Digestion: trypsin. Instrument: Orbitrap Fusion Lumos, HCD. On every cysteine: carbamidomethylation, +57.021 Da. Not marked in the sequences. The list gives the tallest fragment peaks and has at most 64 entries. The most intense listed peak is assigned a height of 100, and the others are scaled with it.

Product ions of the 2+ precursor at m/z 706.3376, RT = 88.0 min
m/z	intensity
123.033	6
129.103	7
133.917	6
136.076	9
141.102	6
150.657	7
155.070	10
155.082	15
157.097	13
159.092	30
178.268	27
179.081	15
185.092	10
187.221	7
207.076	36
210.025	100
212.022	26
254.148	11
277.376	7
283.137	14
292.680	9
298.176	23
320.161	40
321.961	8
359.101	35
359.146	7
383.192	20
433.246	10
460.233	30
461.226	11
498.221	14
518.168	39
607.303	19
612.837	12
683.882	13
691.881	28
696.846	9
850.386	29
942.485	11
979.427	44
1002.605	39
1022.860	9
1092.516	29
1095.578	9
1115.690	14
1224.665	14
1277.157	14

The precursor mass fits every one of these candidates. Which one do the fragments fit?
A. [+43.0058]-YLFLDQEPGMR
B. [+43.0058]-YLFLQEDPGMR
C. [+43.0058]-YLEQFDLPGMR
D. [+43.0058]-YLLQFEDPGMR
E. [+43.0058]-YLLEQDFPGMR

E, which is [+43.0058]-YLLEQDFPGMR. The counts of b and y ions that match are 4 for A, 4 for B, 4 for C, 6 for D and 8 for E.

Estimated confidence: 90%
Peak annotations:
mz,ion
979.427,y8+
320.161,b2+
207.076,b1+
460.233,y4+
1092.516,y9+
850.386,y7+
607.303,y5+
179.081,a1+
433.246,b3+
136.076,immonium Y